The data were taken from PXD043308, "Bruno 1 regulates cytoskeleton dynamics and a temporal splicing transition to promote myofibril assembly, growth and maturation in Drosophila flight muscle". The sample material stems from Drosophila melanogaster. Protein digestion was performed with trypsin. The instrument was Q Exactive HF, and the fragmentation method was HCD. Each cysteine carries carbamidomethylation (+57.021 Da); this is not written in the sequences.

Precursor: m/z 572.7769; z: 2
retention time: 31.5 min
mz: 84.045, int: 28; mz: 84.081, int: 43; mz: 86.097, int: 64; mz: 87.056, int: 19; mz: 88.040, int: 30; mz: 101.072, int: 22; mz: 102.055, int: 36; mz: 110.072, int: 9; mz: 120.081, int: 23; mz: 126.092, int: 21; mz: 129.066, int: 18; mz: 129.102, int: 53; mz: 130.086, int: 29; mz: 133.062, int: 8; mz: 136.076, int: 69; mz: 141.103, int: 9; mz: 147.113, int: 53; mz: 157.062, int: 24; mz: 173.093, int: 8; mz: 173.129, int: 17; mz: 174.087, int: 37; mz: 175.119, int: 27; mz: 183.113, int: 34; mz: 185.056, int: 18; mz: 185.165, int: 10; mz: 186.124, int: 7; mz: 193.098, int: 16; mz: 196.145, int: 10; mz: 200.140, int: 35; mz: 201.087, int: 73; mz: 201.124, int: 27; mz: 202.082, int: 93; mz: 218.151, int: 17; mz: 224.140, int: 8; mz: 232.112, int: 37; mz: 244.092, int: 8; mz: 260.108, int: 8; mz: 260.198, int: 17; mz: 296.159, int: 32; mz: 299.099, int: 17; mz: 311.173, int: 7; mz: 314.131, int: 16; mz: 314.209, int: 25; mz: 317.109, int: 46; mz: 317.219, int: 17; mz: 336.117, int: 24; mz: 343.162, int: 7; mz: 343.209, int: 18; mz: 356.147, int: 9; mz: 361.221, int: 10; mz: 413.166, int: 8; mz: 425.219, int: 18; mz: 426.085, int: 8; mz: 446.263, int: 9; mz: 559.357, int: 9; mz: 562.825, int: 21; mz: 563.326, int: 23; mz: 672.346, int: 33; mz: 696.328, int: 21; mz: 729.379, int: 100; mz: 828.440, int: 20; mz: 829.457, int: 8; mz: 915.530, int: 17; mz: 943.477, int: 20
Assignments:
- 147.113: y(1)
- 218.151: y(2)
- 317.219: y(3)
- 446.263: y(4)
- 729.379: y(7)
- 828.440: y(8)
- 943.477: y(9)
- 202.082: b(2)
- 317.109: b(3)
- 129.102: y(1)-H2O
- 130.086: y(1)-NH3
- 200.140: y(2)-H2O
- 201.124: y(2)-NH3
- 185.056: b(2)-NH3
- 299.099: b(3)-H2O
- 87.056: a(1)
- 174.087: a(2)
- 356.147: int PEE
- 413.166: int GPEE
- 84.045: Imm-E-H2O
- 84.081: Imm-K-NH3
- 88.040: Imm-D
- 102.055: Imm-E
First choice: NSDVGPEEVAK (very strong, 99%)
PTMs: none
Chemical formula: C47H77N13O20
Monoisotopic mass: 1143.5408 Da
Matched intensity: 47%
Backbone bonds with an ion: 7 of 10
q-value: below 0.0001
Protein's organism: Drosophila melanogaster